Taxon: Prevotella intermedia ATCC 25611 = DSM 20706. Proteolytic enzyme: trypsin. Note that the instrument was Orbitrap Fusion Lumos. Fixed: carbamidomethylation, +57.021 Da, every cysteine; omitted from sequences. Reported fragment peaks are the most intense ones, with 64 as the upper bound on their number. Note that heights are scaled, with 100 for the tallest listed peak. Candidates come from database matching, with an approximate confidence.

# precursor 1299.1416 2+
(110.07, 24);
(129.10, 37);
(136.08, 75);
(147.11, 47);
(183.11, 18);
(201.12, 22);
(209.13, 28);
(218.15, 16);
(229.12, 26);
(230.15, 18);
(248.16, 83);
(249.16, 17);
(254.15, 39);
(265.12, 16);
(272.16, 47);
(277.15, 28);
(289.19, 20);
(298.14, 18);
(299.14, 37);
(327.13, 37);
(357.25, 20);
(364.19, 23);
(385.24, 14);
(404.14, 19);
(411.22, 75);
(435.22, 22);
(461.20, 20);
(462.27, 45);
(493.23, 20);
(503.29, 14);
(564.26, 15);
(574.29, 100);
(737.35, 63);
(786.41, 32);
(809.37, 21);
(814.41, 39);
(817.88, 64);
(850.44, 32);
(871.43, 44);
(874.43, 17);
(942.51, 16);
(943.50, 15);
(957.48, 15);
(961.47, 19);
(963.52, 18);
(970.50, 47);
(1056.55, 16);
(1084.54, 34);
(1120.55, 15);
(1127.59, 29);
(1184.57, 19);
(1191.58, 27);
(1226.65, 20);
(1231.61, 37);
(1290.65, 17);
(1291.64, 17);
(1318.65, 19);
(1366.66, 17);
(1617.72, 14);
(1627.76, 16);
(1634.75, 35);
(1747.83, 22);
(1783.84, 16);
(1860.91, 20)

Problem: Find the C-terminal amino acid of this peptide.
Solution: Lysine, i.e. K.

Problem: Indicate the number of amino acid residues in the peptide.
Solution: The peptide is 22 residues long.

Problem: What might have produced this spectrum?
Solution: {"ISALYEHGVNFSSNDLLYYYTK": "90%"}

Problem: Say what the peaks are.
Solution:
y1	147.11
y2	248.16
y3	411.22
y4	574.29
y5	737.35
y6	850.44
y7	963.52
y11	1366.66
y13	1627.76
y15	1783.84
b2	201.12
b3	272.16
b4	385.24
b7	814.41
b8	871.43
b9	970.50
b10	1084.54
b11	1231.61
b12	1318.65
b15	1634.75
b15^2+	817.88
b16	1747.83
b17	1860.91
y1-18	129.10
y2-18	230.15
b2-18	183.11
b3-18	254.15
b15-17	1617.72
b15-17^2+	809.37
a4	357.25
a7	786.41
a9	942.51
a10	1056.55
internal-LY-28	249.16
internal-YT	265.12
internal-LY	277.15
internal-YY-28	299.14
internal-YY	327.13
internal-SSND	404.14
internal-SALY	435.22
immonium H	110.07
immonium Y	136.08
Likely co-fragmented peptide: VESYLLFNNNLVAVM[+15.9949]SSTHPFAK [z=2] - y2 218.15, b2 229.12, y4 462.27, y10 1120.55, y11 1191.58, y12 1290.65